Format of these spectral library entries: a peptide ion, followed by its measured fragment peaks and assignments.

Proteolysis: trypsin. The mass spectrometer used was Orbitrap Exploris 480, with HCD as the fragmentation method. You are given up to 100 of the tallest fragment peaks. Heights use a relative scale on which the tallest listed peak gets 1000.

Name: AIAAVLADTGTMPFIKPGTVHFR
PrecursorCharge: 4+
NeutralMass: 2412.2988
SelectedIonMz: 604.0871
mz: [104.053, 114.075, 120.082, 129.103, 131.082, 136.076, 141.103, 143.082, 143.119, 147.114, 157.135, 159.077, 169.098, 171.114, 175.120, 185.130, 185.166, 197.129, 213.161, 214.156, 215.140, 217.136, 225.125, 226.120, 242.151, 242.187, 245.129, 256.167, 272.127, 274.105, 284.199, 311.211, 312.159, 313.190, 327.205, 332.234, 339.204, 343.165, 355.241, 357.218, 358.215, 365.186, 385.212, 407.224, 412.189, 426.271, 428.252, 430.196, 433.587, 445.313, 452.290, 471.272, 497.240, 498.226, 504.824, 513.325, 525.272, 543.279, 574.359, 581.335, 596.306, 598.016, 598.372, 598.881, 640.805, 648.415, 649.876, 653.330, 671.342, 687.449, 688.444, 694.418, 705.924, 715.401, 766.416, 784.439, 784.956, 794.429, 800.528, 813.443, 836.450, 844.957, 857.552, 879.530, 880.534, 893.478, 894.464, 902.473, 928.589, 928.964, 929.985, 937.989, 941.536, 995.529, 1025.642, 1026.646, 1054.623, 1195.742, 1196.756, 1298.748]
y: [74, 29, 54, 190, 53, 30, 88, 47, 84, 47, 371, 61, 104, 46, 36, 214, 54, 139, 30, 171, 49, 42, 41, 67, 129, 44, 91, 151, 81, 128, 35, 32, 76, 32, 101, 41, 68, 44, 32, 30, 77, 48, 35, 41, 42, 81, 32, 66, 104, 62, 35, 57, 57, 130, 33, 1000, 32, 61, 84, 51, 49, 62, 80, 43, 106, 55, 343, 294, 128, 104, 67, 43, 80, 68, 158, 81, 65, 90, 37, 444, 29, 97, 210, 29, 36, 30, 32, 112, 159, 62, 31, 134, 105, 46, 724, 728, 40, 38, 44, 104]
assignment: ["imm. M", null, "imm. F", null, null, null, null, null, null, null, "a2", null, null, null, "y1", "b2", null, null, null, null, null, null, null, null, null, null, null, "b3", null, "internal DTG", "internal AVL", null, null, null, "b4", null, null, null, null, null, "internal PFI", null, null, "y7^2", null, "b5", null, null, "y11^3", null, null, "y8^2", null, null, null, null, null, null, null, null, null, null, null, null, null, null, "y11^2", null, null, null, null, null, null, "y12^2", null, null, null, "y14^2", null, "y7", "y15-17^2", "y15^2", null, null, null, null, null, "y16^2", null, null, null, "y17^2", "y8", null, null, null, "y9", null, null, "y11"]
P(correct): 0.99

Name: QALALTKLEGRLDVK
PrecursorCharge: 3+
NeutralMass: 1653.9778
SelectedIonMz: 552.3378
mz: [101.072, 102.055, 104.054, 110.072, 120.081, 125.426, 129.067, 129.103, 129.115, 130.087, 136.077, 141.067, 147.113, 154.099, 155.083, 157.134, 172.110, 175.120, 177.942, 182.093, 183.078, 185.129, 187.071, 200.105, 228.172, 230.152, 240.139, 246.183, 246.213, 283.145, 295.182, 296.163, 311.142, 313.191, 366.217, 367.203, 384.223, 433.255, 442.244, 448.279, 465.272, 479.303, 485.969, 486.297, 529.325, 540.322, 546.332, 546.665, 549.332, 562.335, 568.359, 571.346, 579.848, 586.786, 605.872, 636.395, 658.376, 671.911, 684.369, 687.410, 687.901, 688.403, 696.407, 696.903, 700.841, 705.408, 728.451, 736.362, 745.410, 746.436, 763.975, 764.464, 784.424, 793.419, 793.873, 812.469, 816.462, 846.445, 913.519, 929.549, 956.484, 1026.599, 1097.638, 1098.655, 1400.757, 1525.731]
y: [93, 39, 76, 57, 197, 32, 32, 513, 39, 166, 155, 53, 321, 45, 100, 61, 139, 51, 33, 101, 61, 74, 44, 115, 51, 86, 36, 740, 63, 72, 40, 189, 55, 58, 55, 141, 32, 63, 69, 45, 91, 49, 41, 53, 108, 54, 726, 1000, 68, 74, 51, 49, 213, 48, 51, 169, 79, 349, 99, 137, 54, 66, 502, 753, 44, 124, 277, 145, 99, 61, 124, 79, 41, 177, 74, 67, 186, 75, 113, 252, 62, 116, 80, 43, 40, 37]
assignment: ["a1", "imm. E", null, null, null, null, null, "y1-18", "imm. R", "y1-17", null, null, "y1", null, null, "internal AL-28", "a2", null, null, "b2-18", "b2-17", "internal AL", "internal EG", "b2", "y2-18", "internal TK", null, "y2", null, null, "b3-18", "b3-17", null, "b3", "b4-18", "b4-17", "b4", null, "internal GRLD", "y12^3", "y8^2", "b5-18", "y13^3", null, "y9^2", null, "precursor-18^3", "precursor-17^3", null, null, null, "y10-17^2", "y10^2", null, null, "y11^2", null, "y12^2", null, "y6", null, null, "b13-18^2", "b13-17^2", null, "b13^2", "y13^2", null, null, "b14-17^2", "y14^2", null, null, null, null, null, "y7", null, null, "y8", null, null, null, null, null, null]
P(correct): 0.99

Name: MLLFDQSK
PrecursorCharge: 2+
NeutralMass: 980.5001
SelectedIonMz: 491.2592
mz: [101.072, 104.053, 112.088, 120.081, 129.103, 129.113, 136.076, 141.103, 143.119, 147.114, 155.941, 157.134, 158.094, 169.098, 171.114, 172.116, 175.121, 185.129, 185.148, 190.009, 199.182, 204.136, 213.162, 217.138, 227.178, 233.166, 234.147, 240.135, 242.151, 244.094, 245.133, 245.163, 249.160, 261.161, 270.183, 280.131, 285.202, 306.160, 313.224, 341.221, 344.194, 345.180, 345.227, 346.157, 358.218, 362.206, 363.182, 376.190, 391.165, 393.217, 398.758, 444.294, 459.751, 460.189, 477.232, 478.200, 504.238, 509.223, 526.247, 546.307, 547.317, 557.382, 567.292, 568.293, 591.287, 604.315, 606.294, 622.305, 624.302, 628.420, 639.331, 666.363, 667.362, 694.376, 695.384, 699.458, 719.375, 720.345, 737.387, 738.405, 778.406, 795.230, 795.422, 795.612, 811.483, 850.472, 865.474, 866.472, 908.513]
y: [26, 266, 16, 115, 176, 20, 19, 39, 33, 23, 15, 626, 22, 49, 28, 190, 78, 277, 18, 13, 39, 14, 16, 831, 17, 94, 27, 39, 252, 22, 259, 23, 27, 41, 68, 16, 16, 31, 108, 54, 39, 52, 18, 27, 25, 69, 118, 35, 35, 25, 162, 39, 28, 17, 184, 26, 29, 43, 285, 26, 43, 31, 25, 58, 46, 16, 31, 17, 411, 76, 554, 22, 36, 39, 47, 78, 33, 52, 742, 103, 23, 23, 1000, 29, 19, 219, 23, 94, 33]
assignment: ["imm. Q", "imm. M", null, "imm. F", "y1-18", null, null, null, null, "y1", null, null, null, null, null, null, null, null, null, null, null, null, null, "a2", null, null, "y2", null, null, null, "b2", null, null, null, null, null, null, null, null, null, "y3-18", "y3-17", null, null, "b3", "y3", null, "internal LFD", "internal FDQ", null, null, null, null, null, "y4", "internal FDQS", null, null, null, null, null, null, null, null, null, null, "y5-18", null, "y5", null, null, null, null, null, null, null, "y6-18", null, "y6", null, null, null, null, null, null, "y7", null, null, null]
P(correct): 0.99

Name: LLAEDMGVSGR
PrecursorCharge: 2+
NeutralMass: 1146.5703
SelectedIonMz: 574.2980
mz: [101.071, 102.056, 102.382, 104.054, 110.072, 112.076, 120.081, 129.103, 130.066, 130.086, 136.076, 147.112, 159.092, 160.079, 167.094, 169.134, 173.093, 173.129, 175.119, 183.151, 185.093, 185.130, 187.088, 195.088, 197.129, 199.160, 199.182, 201.088, 201.124, 204.134, 205.101, 211.121, 211.145, 215.086, 222.088, 227.177, 232.141, 239.115, 244.166, 267.872, 285.140, 286.235, 298.214, 316.117, 319.171, 360.732, 361.184, 397.221, 409.761, 411.216, 414.579, 418.244, 432.219, 450.770, 456.257, 467.760, 471.264, 475.265, 481.895, 483.248, 517.749, 519.303, 524.581, 524.921, 525.249, 554.295, 556.974, 562.982, 568.321, 568.653, 568.985, 569.288, 606.305, 607.298, 633.354, 667.364, 669.368, 681.311, 684.371, 714.415, 720.460, 721.330, 726.391, 770.427, 771.420, 774.430, 782.930, 785.349, 786.370, 787.395, 821.423, 850.377, 864.404, 887.403, 910.538, 921.415, 948.425, 1034.478, 1035.461, 1162.550]
y: [47, 39, 40, 185, 299, 50, 96, 194, 40, 82, 121, 61, 228, 127, 44, 50, 34, 266, 146, 62, 59, 41, 39, 146, 52, 38, 588, 60, 63, 98, 75, 35, 39, 37, 39, 337, 74, 377, 109, 34, 45, 34, 46, 70, 102, 38, 62, 51, 52, 119, 38, 35, 91, 34, 92, 45, 42, 230, 83, 41, 52, 251, 43, 51, 51, 89, 40, 58, 97, 262, 188, 78, 273, 53, 94, 106, 49, 38, 265, 48, 168, 373, 50, 80, 57, 53, 59, 62, 131, 58, 61, 292, 68, 62, 490, 1000, 67, 224, 114, 41]
assignment: [null, "imm. E", null, "imm. M", null, null, null, null, null, null, null, null, null, null, null, null, null, null, "y1", null, null, null, null, null, null, null, "a2", null, null, null, null, null, null, null, null, "b2", "y2", null, null, null, null, null, "b3", "internal AED", "y3", null, null, null, null, null, null, "y4", null, null, null, null, null, "y5", null, null, "y10^2", null, null, null, null, null, null, null, null, null, null, null, "y6", null, null, null, null, null, null, null, null, "y7", null, null, null, null, null, null, null, null, null, "y8", null, null, null, "y9", null, null, null, null]
P(correct): 0.99